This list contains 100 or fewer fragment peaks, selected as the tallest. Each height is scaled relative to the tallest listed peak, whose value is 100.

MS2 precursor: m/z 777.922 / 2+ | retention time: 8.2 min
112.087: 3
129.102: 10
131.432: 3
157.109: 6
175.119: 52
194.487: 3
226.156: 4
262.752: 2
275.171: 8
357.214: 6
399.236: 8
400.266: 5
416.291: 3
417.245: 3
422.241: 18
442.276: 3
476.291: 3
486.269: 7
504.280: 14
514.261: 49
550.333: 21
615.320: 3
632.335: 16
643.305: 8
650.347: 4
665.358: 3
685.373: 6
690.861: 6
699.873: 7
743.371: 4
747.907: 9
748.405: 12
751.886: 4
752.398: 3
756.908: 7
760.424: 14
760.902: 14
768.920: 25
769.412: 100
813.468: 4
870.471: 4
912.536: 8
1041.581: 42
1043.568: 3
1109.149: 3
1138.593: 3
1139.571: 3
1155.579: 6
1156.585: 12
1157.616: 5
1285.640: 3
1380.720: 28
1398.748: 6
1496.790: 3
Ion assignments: 175.119: y1 +R, 400.266: y3 +PK, 685.373: y7, 813.468: y8 +K, 912.536: y9 +V, 1041.581: y10 +E, 1285.640: y12 +ED, 1398.748: y13 +L, 699.873: y13^2, 399.236: b3 +RLE, 514.261: b4 +D, 643.305: b5 +E, 870.471: b7 +VK, 1155.579: b11, 1380.720: b13 +PK, 690.861: b13^2, 157.109: y1-H2O, 1138.593: y11-H2O, 1139.571: y11-NH3, 486.269: a4, 768.920: parent-H2O^2, 769.412: parent-NH3^2, 226.156: int. PK, 357.214: int. EVK, 112.087: imm. R-NH3
Possible peptides:
* RLEDEVKGGGNPKR (confidence 0.99)
Modifications: none
Elemental formula: C64H111N23O22
Bonds covered: 9 of 13
Protein's organism: Akkermansia muciniphila
Neutral mass: 1553.829 Da

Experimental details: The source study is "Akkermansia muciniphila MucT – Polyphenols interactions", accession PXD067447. Organism: Akkermansia muciniphila ATCC BAA-835. Sample conditions: strain: MucT (ATCC BAA-835); material: cells; medium: basal medium; treatment: vehicle control; time: 21 h. Cleaved with trypsin. Instrument: Orbitrap Exploris 480, HCD.